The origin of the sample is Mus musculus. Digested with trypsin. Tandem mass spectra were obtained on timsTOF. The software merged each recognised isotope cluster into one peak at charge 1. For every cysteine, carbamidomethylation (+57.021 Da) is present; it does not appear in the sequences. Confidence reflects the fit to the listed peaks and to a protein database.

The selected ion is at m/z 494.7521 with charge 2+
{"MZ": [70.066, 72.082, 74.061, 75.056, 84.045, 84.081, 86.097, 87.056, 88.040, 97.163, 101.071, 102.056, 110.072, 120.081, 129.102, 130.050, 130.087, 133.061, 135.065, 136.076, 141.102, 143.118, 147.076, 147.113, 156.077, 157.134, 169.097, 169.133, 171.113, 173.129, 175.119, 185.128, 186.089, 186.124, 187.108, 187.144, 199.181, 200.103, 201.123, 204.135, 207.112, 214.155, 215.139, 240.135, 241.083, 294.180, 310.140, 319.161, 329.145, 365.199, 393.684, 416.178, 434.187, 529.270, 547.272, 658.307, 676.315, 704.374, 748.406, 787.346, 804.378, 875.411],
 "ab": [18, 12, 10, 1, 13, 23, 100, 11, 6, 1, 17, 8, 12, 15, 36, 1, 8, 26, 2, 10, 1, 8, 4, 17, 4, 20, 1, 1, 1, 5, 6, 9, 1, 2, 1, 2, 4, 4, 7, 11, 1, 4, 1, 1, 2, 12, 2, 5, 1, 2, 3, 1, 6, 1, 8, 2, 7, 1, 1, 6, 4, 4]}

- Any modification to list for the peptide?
  No, none.

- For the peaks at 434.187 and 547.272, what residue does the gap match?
  The match is leucine or isoleucine (L/I): gap 113.085, residue mass 113.084.

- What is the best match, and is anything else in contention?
  LAQELDDGK (secure, 99%)

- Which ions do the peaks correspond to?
  147.113 (y1), 204.135 (y2), 319.161 (y3), 434.187 (y4), 547.272 (y5), 676.315 (y6), 804.378 (y7), 875.411 (y8), 185.128 (b2), 129.102 (y1-H2O), 130.087 (y1-NH3), 186.124 (y2-H2O), 187.108 (y2-NH3), 416.178 (y4-H2O), 658.307 (y6-H2O), 787.346 (y7-NH3), 393.684 (y7-H2O++), 157.134 (a2), 200.103 (int(AQ)), 329.145 (int(AQE)), 84.045 (immonium E-H2O), 84.081 (immonium K-NH3), 86.097 (immonium L/I), 88.040 (immonium D), 101.071 (immonium Q), 102.056 (immonium E)

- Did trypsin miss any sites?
  None present.

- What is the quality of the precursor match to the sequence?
  Computed m/z 494.7509, giving +2.4 ppm error.

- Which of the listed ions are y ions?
  y1, y2, y3, y4, y5, y6, y7 and y8.

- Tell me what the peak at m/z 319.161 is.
  At m/z 319.161 the ion is y3, which denotes the last 3 residues (DGK), charge 1+.